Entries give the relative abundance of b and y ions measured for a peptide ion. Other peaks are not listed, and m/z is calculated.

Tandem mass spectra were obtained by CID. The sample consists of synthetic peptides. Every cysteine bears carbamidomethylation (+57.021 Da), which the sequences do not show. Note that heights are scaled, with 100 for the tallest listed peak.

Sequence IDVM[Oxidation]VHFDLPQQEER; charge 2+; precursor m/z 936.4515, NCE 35
304.16 6 y2
328.19 1 b3
433.20 6 y3
475.22 8 b4
543.77 3 b9++
561.26 4 y4
574.29 9 b5
581.28 3 y9++
592.29 1 b10++
649.81 18 y10++
689.32 3 y5
699.34 7 y11++
711.35 21 b6
720.35 2 b12++
772.86 13 y12++
784.87 2 b13++
786.37 97 y6
822.40 100 y13++
849.40 4 b14++
858.42 26 b7
879.91 6 y14++
899.46 68 y7
973.44 36 b8
1014.49 44 y8
1086.53 50 b9
1161.55 46 y9
1183.58 1 b10
1298.61 56 y10
1311.64 3 b11
1397.68 11 y11
1439.70 3 b12
1568.74 8 b13
1697.78 6 b14

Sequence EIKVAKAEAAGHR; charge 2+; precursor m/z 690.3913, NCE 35
369.20 14 y3
371.23 5 b3
440.24 11 y4
470.30 24 b4
505.28 8 y10++
511.27 24 y5
541.33 16 b5
569.33 54 y11++
625.87 41 y12++
640.32 30 y6
669.43 11 b6
711.35 70 y7
740.47 5 b7
839.45 49 y8
869.51 11 b8
910.49 100 y9
940.55 5 b9
1009.55 46 y10
1011.58 8 b10
1068.60 3 b11
1137.65 5 y11
1205.66 8 b12

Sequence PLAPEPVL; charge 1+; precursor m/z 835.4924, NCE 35
282.18 6 b3
328.22 43 y3
379.23 2 b4
457.27 2 y4
508.28 39 b5
554.32 100 y5
605.33 3 b6
625.36 28 y6
704.40 58 b7

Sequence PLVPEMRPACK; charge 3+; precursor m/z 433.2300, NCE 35
147.11 2 y1
211.14 32 b2
310.21 17 b3
381.69 59 y6++
446.21 1 y7++
475.23 2 y4
494.74 82 y8++
496.27 13 b9++
536.31 14 b5
544.27 100 y9++
576.29 3 b10++
600.82 41 y10++
762.37 1 y6
988.47 1 y8

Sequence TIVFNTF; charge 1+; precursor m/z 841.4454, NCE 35
267.13 4 y2
314.21 15 b3
381.18 11 y3
461.28 23 b4
528.25 53 y4
575.32 44 b5
627.31 65 y5
676.37 100 b6

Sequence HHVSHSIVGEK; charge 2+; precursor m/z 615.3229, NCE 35
275.13 30 b2
276.16 2 y2
333.18 9 y3
374.19 3 b3
399.70 2 b7++
432.25 7 y4
449.24 6 b8++
461.23 2 b4
477.75 5 b9++
542.27 24 b10++
545.33 3 y5
546.79 100 y10++
598.28 10 b5
632.36 13 y6
685.32 2 b6
769.42 6 y7
798.40 5 b7
856.45 45 y8
897.47 10 b8
954.49 4 b9
955.52 93 y9
1083.53 7 b10
1092.58 3 y10

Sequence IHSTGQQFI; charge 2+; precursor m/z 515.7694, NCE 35
251.15 2 b2
279.17 23 y2
338.18 2 b3
376.69 7 b7++
407.23 7 y3
439.23 2 b4
450.22 100 b8++
496.25 1 b5
592.31 1 y5
624.31 12 b6
693.36 1 y6
752.37 40 b7
780.39 2 y7
899.44 15 b8

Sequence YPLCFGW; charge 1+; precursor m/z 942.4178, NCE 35
374.21 15 b3
409.19 10 y3
534.24 89 b4
569.22 51 y4
681.31 100 b5
682.30 13 y5
738.33 83 b6
779.35 74 y6

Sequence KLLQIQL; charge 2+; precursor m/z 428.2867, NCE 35
132.10 19 y1
242.19 37 b2
260.16 32 y2
298.71 21 b5++
355.27 27 b3
362.74 71 b6++
373.24 42 y3
483.33 53 b4
501.30 22 y4
596.41 65 b5
614.39 17 y5
724.47 100 b6

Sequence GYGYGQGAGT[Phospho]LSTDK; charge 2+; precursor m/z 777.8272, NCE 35
221.09 2 b2
262.14 8 y2
278.11 19 b3
363.19 21 y3
401.17 7 y7++
436.69 7 y8++
441.18 18 b4
450.22 71 y4
465.20 4 y9++
498.20 14 b5
529.23 11 y10++
557.74 12 y11++
563.30 40 y5
626.26 28 b6
639.27 45 y12++
667.78 74 y13++
683.28 59 b7
744.32 14 y6
749.32 43 y14++
754.32 37 b8
801.34 63 y7
811.34 10 b9
872.38 27 y8
929.40 100 y9
992.35 6 b10
1057.46 3 y10
1105.44 7 b11
1114.48 88 y11
1192.47 2 b12
1277.54 6 y12
1293.51 4 b13
1334.56 7 y13
1408.54 13 b14

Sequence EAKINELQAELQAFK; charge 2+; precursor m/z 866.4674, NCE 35
294.18 9 y2
329.18 6 b3
365.22 17 y3
399.72 5 b7++
442.27 18 b4
463.75 4 b8++
467.75 6 y8++
493.28 23 y4
499.27 11 b9++
524.30 6 y9++
556.31 13 b5
563.79 5 b10++
588.82 13 y10++
606.36 36 y5
620.33 6 b11++
645.84 9 y11++
684.36 20 b12++
685.35 19 b6
702.38 16 y12++
735.40 39 y6
766.43 77 y13++
793.41 18 b14++
798.44 45 b7
801.95 49 y14++
806.44 66 y7
926.49 19 b8
934.50 59 y8
997.53 14 b9
1047.58 54 y9
1126.57 10 b10
1176.63 100 y10
1239.66 10 b11
1290.67 56 y11
1367.72 12 b12
1403.75 11 y12
1438.75 10 b13
1531.85 2 y13
1585.82 11 b14
1602.89 1 y14